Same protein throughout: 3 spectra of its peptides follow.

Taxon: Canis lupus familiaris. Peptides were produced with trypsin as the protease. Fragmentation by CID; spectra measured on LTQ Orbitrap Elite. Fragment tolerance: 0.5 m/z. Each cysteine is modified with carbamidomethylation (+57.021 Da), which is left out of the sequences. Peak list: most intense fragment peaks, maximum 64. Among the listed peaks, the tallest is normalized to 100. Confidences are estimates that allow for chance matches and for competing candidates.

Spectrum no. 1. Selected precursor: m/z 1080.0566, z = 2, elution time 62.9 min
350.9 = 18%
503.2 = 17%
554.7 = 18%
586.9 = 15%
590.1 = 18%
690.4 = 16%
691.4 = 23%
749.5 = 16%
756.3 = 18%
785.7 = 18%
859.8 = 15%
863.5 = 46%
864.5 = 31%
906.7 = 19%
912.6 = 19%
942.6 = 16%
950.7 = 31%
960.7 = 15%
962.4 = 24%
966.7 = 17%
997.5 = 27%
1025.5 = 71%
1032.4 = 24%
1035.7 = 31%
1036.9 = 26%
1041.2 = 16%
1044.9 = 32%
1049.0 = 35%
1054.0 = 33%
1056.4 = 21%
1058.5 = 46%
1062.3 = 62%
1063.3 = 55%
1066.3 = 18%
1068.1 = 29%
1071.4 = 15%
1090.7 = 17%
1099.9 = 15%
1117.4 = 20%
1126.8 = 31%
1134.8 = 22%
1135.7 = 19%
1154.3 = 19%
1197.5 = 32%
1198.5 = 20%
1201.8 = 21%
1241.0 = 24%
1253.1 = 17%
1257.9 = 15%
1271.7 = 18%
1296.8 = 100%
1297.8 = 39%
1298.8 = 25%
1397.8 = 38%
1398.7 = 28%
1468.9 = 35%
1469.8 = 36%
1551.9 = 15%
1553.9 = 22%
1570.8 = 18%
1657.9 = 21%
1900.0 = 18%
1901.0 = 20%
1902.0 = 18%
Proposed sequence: RGEFTGTYITAVTATSNEIK
Probability: 0.99
Interpreted peaks:
350.9 = 18% [?]
503.2 = 17% [y4]
554.7 = 18% [?]
586.9 = 15% [?]
590.1 = 18% [?]
690.4 = 16% [?]
691.4 = 23% [y6]
749.5 = 16% [b7]
756.3 = 18% [y14(2+)]
785.7 = 18% [?]
859.8 = 15% [?]
863.5 = 46% [y8]
864.5 = 31% [y8 M+1]
906.7 = 19% [?]
912.6 = 19% [b8]
942.6 = 16% [?]
950.7 = 31% [b18(2+)]
960.7 = 15% [?]
962.4 = 24% [y9]
966.7 = 17% [?]
997.5 = 27% [a9]
1025.5 = 71% [b9]
1032.4 = 24% [?]
1035.7 = 31% [?]
1036.9 = 26% [?]
1041.2 = 16% [?]
1044.9 = 32% [?]
1049.0 = 35% [?]
1054.0 = 33% [?]
1056.4 = 21% [?]
1058.5 = 46% [?]
1062.3 = 62% [?]
1063.3 = 55% [?]
1066.3 = 18% [?]
1068.1 = 29% [?]
1071.4 = 15% [prec-H2O(2+)]
1090.7 = 17% [?]
1099.9 = 15% [?]
1117.4 = 20% [?]
1126.8 = 31% [b10]
1134.8 = 22% [y11]
1135.7 = 19% [y11 M+1]
1154.3 = 19% [?]
1197.5 = 32% [b11]
1198.5 = 20% [b11 M+1]
1201.8 = 21% [?]
1241.0 = 24% [?]
1253.1 = 17% [?]
1257.9 = 15% [?]
1271.7 = 18% [?]
1296.8 = 100% [b12]
1297.8 = 39% [b12 M+1]
1298.8 = 25% [?]
1397.8 = 38% [b13]
1398.7 = 28% [b13 M+1]
1468.9 = 35% [b14]
1469.8 = 36% [b14 M+1]
1551.9 = 15% [b15-H2O or y15-NH3]
1553.9 = 22% [?]
1570.8 = 18% [?]
1657.9 = 21% [?]
1900.0 = 18% [b18]
1901.0 = 20% [b18 M+1]
1902.0 = 18% [?]

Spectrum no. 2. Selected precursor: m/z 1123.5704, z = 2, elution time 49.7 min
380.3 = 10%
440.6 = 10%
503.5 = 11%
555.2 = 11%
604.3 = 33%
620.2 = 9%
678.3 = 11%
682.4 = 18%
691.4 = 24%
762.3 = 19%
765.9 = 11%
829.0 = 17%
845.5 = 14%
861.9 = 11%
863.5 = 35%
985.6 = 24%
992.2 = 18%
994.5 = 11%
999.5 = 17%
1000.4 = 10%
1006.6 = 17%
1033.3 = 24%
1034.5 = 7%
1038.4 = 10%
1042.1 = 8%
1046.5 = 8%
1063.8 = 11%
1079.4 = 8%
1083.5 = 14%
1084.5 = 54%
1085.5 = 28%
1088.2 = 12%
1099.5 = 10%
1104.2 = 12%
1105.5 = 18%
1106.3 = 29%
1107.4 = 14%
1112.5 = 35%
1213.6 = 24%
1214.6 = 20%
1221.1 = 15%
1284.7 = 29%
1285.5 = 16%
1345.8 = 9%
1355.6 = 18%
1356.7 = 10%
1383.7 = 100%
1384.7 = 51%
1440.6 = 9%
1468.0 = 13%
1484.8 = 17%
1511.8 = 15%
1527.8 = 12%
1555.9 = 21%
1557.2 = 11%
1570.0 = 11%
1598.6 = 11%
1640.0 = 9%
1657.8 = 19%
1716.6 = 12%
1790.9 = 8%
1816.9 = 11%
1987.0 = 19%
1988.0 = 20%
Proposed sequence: SRGEFTGTYITAVTATSNEIK
Probability: 0.99
Interpreted peaks:
380.3 = 10% [?]
440.6 = 10% [?]
503.5 = 11% [?]
555.2 = 11% [?]
604.3 = 33% [?]
620.2 = 9% [?]
678.3 = 11% [b6]
682.4 = 18% [?]
691.4 = 24% [y6]
762.3 = 19% [y7]
765.9 = 11% [?]
829.0 = 17% [b16(2+)]
845.5 = 14% [y8-H2O]
861.9 = 11% [?]
863.5 = 35% [y8]
985.6 = 24% [?]
992.2 = 18% [?]
994.5 = 11% [?]
999.5 = 17% [b9]
1000.4 = 10% [b9 M+1]
1006.6 = 17% [?]
1033.3 = 24% [?]
1034.5 = 7% [?]
1038.4 = 10% [?]
1042.1 = 8% [?]
1046.5 = 8% [?]
1063.8 = 11% [?]
1079.4 = 8% [?]
1083.5 = 14% [?]
1084.5 = 54% [?]
1085.5 = 28% [?]
1088.2 = 12% [?]
1099.5 = 10% [?]
1104.2 = 12% [?]
1105.5 = 18% [?]
1106.3 = 29% [?]
1107.4 = 14% [?]
1112.5 = 35% [b10]
1213.6 = 24% [b11]
1214.6 = 20% [b11 M+1]
1221.1 = 15% [?]
1284.7 = 29% [b12]
1285.5 = 16% [b12 M+1]
1345.8 = 9% [?]
1355.6 = 18% [?]
1356.7 = 10% [?]
1383.7 = 100% [b13]
1384.7 = 51% [b13 M+1]
1440.6 = 9% [?]
1468.0 = 13% [?]
1484.8 = 17% [b14]
1511.8 = 15% [y14]
1527.8 = 12% [a15]
1555.9 = 21% [b15]
1557.2 = 11% [?]
1570.0 = 11% [?]
1598.6 = 11% [?]
1640.0 = 9% [?]
1657.8 = 19% [?]
1716.6 = 12% [?]
1790.9 = 8% [?]
1816.9 = 11% [y17]
1987.0 = 19% [b19]
1988.0 = 20% [b19 M+1]

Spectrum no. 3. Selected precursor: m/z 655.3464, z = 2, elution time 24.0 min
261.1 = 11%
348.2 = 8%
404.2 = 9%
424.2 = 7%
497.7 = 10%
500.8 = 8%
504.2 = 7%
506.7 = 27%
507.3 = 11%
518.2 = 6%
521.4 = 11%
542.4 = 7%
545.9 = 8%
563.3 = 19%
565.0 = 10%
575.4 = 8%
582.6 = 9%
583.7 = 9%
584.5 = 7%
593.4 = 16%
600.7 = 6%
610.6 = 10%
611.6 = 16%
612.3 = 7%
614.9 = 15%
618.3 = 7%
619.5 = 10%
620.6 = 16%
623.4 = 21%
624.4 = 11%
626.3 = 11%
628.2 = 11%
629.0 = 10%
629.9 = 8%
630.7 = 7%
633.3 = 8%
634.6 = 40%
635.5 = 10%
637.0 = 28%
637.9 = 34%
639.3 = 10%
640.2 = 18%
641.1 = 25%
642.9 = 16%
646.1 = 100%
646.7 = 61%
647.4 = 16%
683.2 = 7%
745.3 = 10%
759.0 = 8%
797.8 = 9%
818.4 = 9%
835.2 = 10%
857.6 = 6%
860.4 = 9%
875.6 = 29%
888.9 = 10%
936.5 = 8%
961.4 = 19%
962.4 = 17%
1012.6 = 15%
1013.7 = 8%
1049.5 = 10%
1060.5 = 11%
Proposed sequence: SPLHGTQNTINK
Probability: 0.99
Interpreted peaks:
261.1 = 11% [y2]
348.2 = 8% [?]
404.2 = 9% [?]
424.2 = 7% [?]
497.7 = 10% [?]
500.8 = 8% [?]
504.2 = 7% [?]
506.7 = 27% [?]
507.3 = 11% [?]
518.2 = 6% [?]
521.4 = 11% [?]
542.4 = 7% [?]
545.9 = 8% [?]
563.3 = 19% [?]
565.0 = 10% [?]
575.4 = 8% [b6-H2O]
582.6 = 9% [?]
583.7 = 9% [?]
584.5 = 7% [?]
593.4 = 16% [b6]
600.7 = 6% [?]
610.6 = 10% [?]
611.6 = 16% [?]
612.3 = 7% [?]
614.9 = 15% [?]
618.3 = 7% [?]
619.5 = 10% [?]
620.6 = 16% [?]
623.4 = 21% [?]
624.4 = 11% [?]
626.3 = 11% [?]
628.2 = 11% [?]
629.0 = 10% [?]
629.9 = 8% [?]
630.7 = 7% [?]
633.3 = 8% [?]
634.6 = 40% [?]
635.5 = 10% [?]
637.0 = 28% [?]
637.9 = 34% [?]
639.3 = 10% [?]
640.2 = 18% [?]
641.1 = 25% [?]
642.9 = 16% [?]
646.1 = 100% [prec-H2O(2+)]
646.7 = 61% [?]
647.4 = 16% [?]
683.2 = 7% [?]
745.3 = 10% [?]
759.0 = 8% [?]
797.8 = 9% [?]
818.4 = 9% [y7 or b8-NH3]
835.2 = 10% [?]
857.6 = 6% [y8-H2O]
860.4 = 9% [?]
875.6 = 29% [y8]
888.9 = 10% [?]
936.5 = 8% [b9]
961.4 = 19% [?]
962.4 = 17% [?]
1012.6 = 15% [y9]
1013.7 = 8% [y9 M+1]
1049.5 = 10% [b10]
1060.5 = 11% [?]

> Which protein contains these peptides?
Avidin (AVD, P02701, Gallus gallus).

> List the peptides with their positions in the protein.
SRGEFTGTYITAVTATSNEIK (49-69), RGEFTGTYITAVTATSNEIK (50-69), SPLHGTQNTINK (71-82).

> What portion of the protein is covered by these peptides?
Coverage by residue: 33 of 152 (22%).